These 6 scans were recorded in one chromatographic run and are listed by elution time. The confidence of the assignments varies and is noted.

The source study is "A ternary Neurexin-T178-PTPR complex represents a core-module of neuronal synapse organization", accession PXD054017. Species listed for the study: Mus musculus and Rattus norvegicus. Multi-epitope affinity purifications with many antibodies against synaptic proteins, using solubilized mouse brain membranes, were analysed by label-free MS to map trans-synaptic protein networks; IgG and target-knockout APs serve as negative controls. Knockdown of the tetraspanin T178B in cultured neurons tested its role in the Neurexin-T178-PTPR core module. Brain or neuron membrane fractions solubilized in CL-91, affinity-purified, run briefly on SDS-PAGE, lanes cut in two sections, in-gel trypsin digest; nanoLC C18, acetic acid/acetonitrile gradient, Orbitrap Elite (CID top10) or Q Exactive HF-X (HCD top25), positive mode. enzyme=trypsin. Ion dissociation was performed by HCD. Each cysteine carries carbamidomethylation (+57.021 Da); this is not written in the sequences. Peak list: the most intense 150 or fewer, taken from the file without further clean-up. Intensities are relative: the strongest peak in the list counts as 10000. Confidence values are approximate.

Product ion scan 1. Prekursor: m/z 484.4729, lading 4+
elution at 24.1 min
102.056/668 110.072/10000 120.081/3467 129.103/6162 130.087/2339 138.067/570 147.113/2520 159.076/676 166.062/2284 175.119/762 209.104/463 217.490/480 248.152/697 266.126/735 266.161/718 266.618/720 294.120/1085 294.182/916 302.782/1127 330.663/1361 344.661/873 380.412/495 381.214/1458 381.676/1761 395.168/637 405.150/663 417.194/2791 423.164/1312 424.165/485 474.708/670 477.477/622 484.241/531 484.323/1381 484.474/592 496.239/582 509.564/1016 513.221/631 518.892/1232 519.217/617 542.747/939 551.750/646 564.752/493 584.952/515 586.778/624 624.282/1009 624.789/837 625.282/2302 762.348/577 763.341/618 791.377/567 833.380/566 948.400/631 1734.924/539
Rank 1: [Formyl]-HQEHKGEIDAHEDSFK (confidence 85%); or HQEHK[Formyl]GEIDAHEDSFK (confidence 5%)
Labelled peaks (best match): {"110.072": "imm H", "129.103": "y1-H2O", "120.081": "imm F", "417.194": "y7++", "147.113": "y1", "130.087": "y1-NH3", "625.282": "y5", "166.062": "b1", "381.676": "y6++", "381.214": "y3", "423.164": "b3", "518.892": "b13+++", "294.120": "b2", "624.282": "y11++", "542.747": "b9-H2O++", "294.182": "y2", "344.661": "b5++", "624.789": "y11++ M+1", "266.126": "a2", "266.161": "int HK", "474.708": "y8++", "102.056": "imm E", "405.150": "b3-H2O", "551.750": "b9++", "395.168": "a3", "948.400": "y8", "484.474": "precursor++++", "496.239": "y4", "762.348": "y6", "138.067": "a1", "833.380": "y7", "424.165": "b3 M+1", "209.104": "int AH"}

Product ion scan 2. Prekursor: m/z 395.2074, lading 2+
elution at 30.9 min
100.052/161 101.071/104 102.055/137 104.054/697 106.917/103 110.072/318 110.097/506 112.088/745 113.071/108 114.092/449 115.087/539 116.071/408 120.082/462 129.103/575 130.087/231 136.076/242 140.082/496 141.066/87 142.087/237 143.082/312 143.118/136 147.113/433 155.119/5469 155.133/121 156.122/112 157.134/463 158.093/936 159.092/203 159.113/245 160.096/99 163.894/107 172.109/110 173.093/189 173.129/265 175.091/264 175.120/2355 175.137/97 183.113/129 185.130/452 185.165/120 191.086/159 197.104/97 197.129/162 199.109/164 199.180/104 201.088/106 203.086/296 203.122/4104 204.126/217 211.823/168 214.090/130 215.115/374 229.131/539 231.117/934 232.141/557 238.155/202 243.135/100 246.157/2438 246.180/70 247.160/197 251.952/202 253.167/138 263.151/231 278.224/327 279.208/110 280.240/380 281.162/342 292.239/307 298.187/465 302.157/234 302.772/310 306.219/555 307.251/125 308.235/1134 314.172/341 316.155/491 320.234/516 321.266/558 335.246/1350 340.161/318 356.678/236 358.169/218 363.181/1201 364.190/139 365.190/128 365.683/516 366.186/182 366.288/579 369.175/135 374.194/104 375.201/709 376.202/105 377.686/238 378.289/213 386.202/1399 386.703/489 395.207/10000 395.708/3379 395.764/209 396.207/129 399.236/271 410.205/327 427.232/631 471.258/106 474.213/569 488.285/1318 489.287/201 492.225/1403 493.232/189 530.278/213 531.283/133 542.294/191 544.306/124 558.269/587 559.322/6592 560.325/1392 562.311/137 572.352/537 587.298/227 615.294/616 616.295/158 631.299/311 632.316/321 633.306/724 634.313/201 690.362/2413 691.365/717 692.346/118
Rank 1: LS[Dehydrated]FPMGR (confidence 20%); or VDSIEAR (confidence 15%); or LSGHYGR (confidence 10%)
Labelled peaks (best match): {"395.207": "precursor++", "155.119": "a2", "395.708": "precursor++ M+1", "175.120": "y1", "386.202": "precursor-H2O++", "363.181": "y3", "158.093": "y1-NH3", "112.088": "imm R-NH3", "104.054": "imm M", "427.232": "b4", "615.294": "b6", "558.269": "b5", "232.141": "y2", "386.703": "precursor-H2O++ M+1", "120.082": "imm F", "215.115": "y2-NH3", "399.236": "a4", "587.298": "a6", "530.278": "a5", "616.295": "b6 M+1", "531.283": "a5 M+1", "396.207": "precursor++ M+2", "183.113": "b2", "156.122": "a2 M+1"}

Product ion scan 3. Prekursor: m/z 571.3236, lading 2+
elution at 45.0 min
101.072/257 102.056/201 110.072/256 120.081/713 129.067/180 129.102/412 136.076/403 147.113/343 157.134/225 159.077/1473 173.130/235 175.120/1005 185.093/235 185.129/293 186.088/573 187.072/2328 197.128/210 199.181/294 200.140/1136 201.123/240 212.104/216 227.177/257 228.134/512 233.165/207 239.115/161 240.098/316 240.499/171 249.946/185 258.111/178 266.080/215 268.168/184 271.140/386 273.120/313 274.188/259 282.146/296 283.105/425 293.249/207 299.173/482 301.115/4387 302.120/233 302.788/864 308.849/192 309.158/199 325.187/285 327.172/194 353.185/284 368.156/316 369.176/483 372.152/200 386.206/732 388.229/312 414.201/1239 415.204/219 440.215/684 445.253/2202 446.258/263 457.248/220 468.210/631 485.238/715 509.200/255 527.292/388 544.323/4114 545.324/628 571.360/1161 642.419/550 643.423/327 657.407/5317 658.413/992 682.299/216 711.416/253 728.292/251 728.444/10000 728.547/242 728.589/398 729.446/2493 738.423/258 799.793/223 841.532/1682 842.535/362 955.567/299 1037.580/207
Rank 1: DANIAIVGNVR (confidence 99%)
Labelled peaks: {"728.444": "y7", "657.407": "y6", "301.115": "b3", "544.323": "y5", "729.446": "y7 M+1", "187.072": "b2", "445.253": "y4", "841.532": "y8", "159.077": "a2", "414.201": "b4", "200.140": "int NI-CO", "175.120": "y1", "658.413": "y6 M+1", "386.206": "a4", "485.238": "b5", "468.210": "b5-NH3", "545.324": "y5 M+1", "186.088": "int AN", "228.134": "int NI", "299.173": "int ANI", "283.105": "b3-H2O", "527.292": "y5-NH3", "271.140": "int VGN", "842.535": "y8 M+1", "273.120": "a3", "388.229": "y3", "955.567": "y9", "185.129": "int IA", "446.258": "y4 M+1", "274.188": "y2", "711.416": "y7-NH3", "302.120": "b3 M+1", "157.134": "int IA-CO", "415.204": "b4 M+1"}

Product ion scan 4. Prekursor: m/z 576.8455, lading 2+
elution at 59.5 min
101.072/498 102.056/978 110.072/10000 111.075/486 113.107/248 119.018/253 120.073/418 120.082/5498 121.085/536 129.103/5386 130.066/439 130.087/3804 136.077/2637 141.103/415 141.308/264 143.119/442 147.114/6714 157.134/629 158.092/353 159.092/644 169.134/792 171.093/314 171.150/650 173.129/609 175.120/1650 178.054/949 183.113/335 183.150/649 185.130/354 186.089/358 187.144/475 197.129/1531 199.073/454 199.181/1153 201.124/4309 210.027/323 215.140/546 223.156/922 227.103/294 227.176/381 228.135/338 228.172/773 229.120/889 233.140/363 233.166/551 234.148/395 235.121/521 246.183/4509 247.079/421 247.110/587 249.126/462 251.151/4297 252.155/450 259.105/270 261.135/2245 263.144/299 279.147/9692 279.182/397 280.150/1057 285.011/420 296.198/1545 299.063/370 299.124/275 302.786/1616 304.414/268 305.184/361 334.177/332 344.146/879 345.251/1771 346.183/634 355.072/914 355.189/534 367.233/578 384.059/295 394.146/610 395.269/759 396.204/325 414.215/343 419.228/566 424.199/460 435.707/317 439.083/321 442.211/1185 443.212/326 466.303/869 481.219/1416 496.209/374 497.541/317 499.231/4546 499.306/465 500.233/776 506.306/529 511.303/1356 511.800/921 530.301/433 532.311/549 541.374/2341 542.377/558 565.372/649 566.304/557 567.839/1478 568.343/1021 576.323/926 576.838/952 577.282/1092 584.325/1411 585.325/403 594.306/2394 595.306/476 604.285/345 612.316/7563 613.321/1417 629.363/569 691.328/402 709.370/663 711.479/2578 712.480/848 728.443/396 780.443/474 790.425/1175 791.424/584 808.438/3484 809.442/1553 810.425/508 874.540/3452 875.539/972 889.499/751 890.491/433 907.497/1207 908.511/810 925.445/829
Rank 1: [Formyl]-LHYGLPVVVK (confidence 90%)
Labelled peaks: {"110.072": "imm H", "279.147": "b2", "612.316": "b5", "147.114": "y1", "129.103": "y1-H2O", "499.231": "b4", "246.183": "y2", "251.151": "a2", "130.087": "y1-NH3", "808.438": "b7", "874.540": "y8", "136.077": "imm Y", "711.479": "y7", "594.306": "b5-H2O", "541.374": "y5", "261.135": "b2-H2O", "345.251": "y3", "809.442": "b7 M+1", "296.198": "int PVV", "197.129": "int PV", "567.839": "precursor-H2O++", "613.321": "b5 M+1", "481.219": "b4-H2O", "584.325": "a5", "442.211": "b3", "790.425": "b7-H2O", "280.150": "b2 M+1", "568.343": "precursor-H2O++ M+1", "875.539": "y8 M+1", "712.480": "y7 M+1", "169.134": "int PV-CO", "500.233": "b4 M+1", "228.172": "y2-H2O", "395.269": "int PVVV", "889.499": "b8-H2O", "709.370": "b6", "346.183": "b6-H2O++", "791.424": "b7-H2O M+1", "367.233": "int GLPV", "542.377": "y5 M+1", "355.189": "b6++", "506.306": "y9++", "111.075": "imm H M+1", "595.306": "b5-H2O M+1", "780.443": "a7", "424.199": "b3-H2O", "252.155": "a2 M+1", "585.325": "a5 M+1", "414.215": "a3", "334.177": "int YGL", "443.212": "b3 M+1"}

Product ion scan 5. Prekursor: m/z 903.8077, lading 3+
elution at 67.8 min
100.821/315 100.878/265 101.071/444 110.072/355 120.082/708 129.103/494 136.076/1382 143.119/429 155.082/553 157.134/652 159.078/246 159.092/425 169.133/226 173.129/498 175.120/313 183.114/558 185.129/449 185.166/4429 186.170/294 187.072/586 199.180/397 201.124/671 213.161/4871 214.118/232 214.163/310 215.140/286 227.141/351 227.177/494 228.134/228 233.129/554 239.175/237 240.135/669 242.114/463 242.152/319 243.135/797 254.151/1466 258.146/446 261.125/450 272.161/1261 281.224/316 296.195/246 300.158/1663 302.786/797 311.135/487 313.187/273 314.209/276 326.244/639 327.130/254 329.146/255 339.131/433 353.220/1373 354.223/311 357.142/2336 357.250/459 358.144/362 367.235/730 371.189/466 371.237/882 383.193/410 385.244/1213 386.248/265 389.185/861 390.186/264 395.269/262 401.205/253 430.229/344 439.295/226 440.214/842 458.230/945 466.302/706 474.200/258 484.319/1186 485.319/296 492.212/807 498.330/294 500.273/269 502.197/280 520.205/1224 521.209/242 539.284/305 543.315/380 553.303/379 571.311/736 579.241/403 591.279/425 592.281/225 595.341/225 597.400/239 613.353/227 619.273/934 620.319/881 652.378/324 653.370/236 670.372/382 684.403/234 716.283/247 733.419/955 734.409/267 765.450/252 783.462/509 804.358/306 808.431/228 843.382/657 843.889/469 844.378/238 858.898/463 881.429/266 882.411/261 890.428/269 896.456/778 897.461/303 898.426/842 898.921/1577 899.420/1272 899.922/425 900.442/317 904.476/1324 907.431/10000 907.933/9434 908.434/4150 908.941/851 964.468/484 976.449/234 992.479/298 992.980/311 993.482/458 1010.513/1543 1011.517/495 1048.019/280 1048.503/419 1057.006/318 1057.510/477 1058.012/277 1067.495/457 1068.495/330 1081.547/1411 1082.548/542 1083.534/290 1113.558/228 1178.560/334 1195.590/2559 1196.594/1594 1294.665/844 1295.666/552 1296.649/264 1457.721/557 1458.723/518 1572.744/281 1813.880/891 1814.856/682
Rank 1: VLLSAIEGIPGSDYVNANYID[Dehydrated]GYRK (confidence 85%)
Labelled peaks: {"907.431": "y16++", "907.933": "y16++ M+1", "213.161": "b2", "185.166": "a2", "908.434": "y16++ M+2", "1195.590": "y10", "357.142": "int PGSD", "300.158": "int IEG", "1196.594": "y10 M+1", "898.921": "y16-NH3++", "1010.513": "y8", "254.151": "int LSA-H2O", "1081.547": "y9", "136.076": "imm Y", "899.420": "y16-NH3++ M+1", "272.161": "int LSA", "520.205": "int PGSDY", "385.244": "int LLSA", "484.319": "b5", "619.273": "int PGSDYV", "1813.880": "y16", "620.319": "y5", "908.941": "y16++ M+3", "1294.665": "y11", "898.426": "y16-H2O++", "492.212": "int DYVN", "243.135": "int IE", "896.456": "y7", "466.302": "b5-H2O", "201.124": "int LS", "157.134": "int AI-CO", "326.244": "b3", "187.072": "int EG", "183.114": "int LS-H2O", "1457.721": "y12", "155.082": "int PG", "1295.666": "y11 M+1", "1082.548": "y9 M+1", "1458.723": "y12 M+1", "783.462": "b8", "173.129": "int LS-CO", "1011.517": "y8 M+1", "227.177": "int LL", "129.103": "y1-H2O", "1057.510": "y19++ M+1", "242.114": "int PGS", "858.898": "y15++", "993.482": "y8-NH3", "185.129": "int AI", "899.922": "y16-NH3++ M+2", "1048.503": "y19-NH3++", "199.180": "int LL-CO", "358.144": "int PGSD M+1", "1178.560": "y10-NH3", "1057.006": "y19++", "992.980": "y18++ M+1", "214.163": "b2 M+1", "897.461": "y7 M+1", "992.479": "y18++", "485.319": "b5 M+1", "186.170": "a2 M+1", "215.140": "int IE-CO", "1572.744": "y13", "1058.012": "y19++ M+2", "314.209": "int LLS", "386.248": "int LLSA M+1", "1296.649": "y24-H2O++", "395.269": "b4-H2O", "401.205": "int SAIE", "765.450": "b8-H2O", "159.078": "int SA", "296.195": "int LLS-H2O", "521.209": "int PGSDY M+1", "597.400": "b6", "214.118": "int VN", "1113.558": "y20++"}

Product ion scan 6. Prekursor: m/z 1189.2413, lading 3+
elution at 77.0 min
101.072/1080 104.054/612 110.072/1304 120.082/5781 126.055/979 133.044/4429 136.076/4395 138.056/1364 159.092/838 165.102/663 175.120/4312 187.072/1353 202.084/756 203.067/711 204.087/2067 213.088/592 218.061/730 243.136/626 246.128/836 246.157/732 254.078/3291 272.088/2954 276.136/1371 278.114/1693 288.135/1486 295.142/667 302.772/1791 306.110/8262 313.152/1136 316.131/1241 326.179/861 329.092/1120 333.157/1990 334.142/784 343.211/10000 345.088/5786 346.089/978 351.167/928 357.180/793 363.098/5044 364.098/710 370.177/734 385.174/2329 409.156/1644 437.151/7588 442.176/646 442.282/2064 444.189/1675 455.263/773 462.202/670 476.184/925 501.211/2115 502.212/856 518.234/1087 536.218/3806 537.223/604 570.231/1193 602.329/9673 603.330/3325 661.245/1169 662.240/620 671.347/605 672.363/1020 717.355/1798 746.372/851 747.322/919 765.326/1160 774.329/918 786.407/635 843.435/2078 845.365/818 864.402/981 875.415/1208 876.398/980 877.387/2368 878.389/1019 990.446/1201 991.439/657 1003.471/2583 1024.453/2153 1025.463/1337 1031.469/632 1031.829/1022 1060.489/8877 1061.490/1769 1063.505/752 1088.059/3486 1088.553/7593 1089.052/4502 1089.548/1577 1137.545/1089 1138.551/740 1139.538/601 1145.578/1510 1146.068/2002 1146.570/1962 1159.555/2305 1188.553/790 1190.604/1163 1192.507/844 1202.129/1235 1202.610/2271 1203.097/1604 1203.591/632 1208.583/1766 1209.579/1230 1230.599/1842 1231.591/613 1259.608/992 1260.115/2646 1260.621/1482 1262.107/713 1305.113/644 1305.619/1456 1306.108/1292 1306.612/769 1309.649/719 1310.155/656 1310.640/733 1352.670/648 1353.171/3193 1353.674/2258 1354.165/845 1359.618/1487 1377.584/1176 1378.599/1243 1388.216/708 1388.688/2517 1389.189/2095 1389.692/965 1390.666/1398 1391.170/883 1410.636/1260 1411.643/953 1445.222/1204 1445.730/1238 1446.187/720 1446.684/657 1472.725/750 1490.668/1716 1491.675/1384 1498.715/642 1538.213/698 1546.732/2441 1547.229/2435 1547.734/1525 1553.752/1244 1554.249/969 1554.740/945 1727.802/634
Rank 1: DSGLPSQGLNFRFGDILHVINASDDEWWQAR + a sodium ion in place of a proton (+21.982 Da) (site open) (confidence 40%); or EGFQGCLASVDLNGRLPDLISDALFCNGQIER with an M+1 precursor (confidence 20%)
Labelled peaks (best match): {"120.082": "imm F", "175.120": "y1", "254.078": "a3", "1490.668": "y12", "1491.675": "y12 M+1", "110.072": "imm H", "1378.599": "y11 M+1", "875.415": "y6", "990.446": "y7", "1377.584": "y11", "101.072": "imm Q", "746.372": "y5", "1192.507": "y9", "159.092": "imm W", "246.157": "y2", "1498.715": "b14"}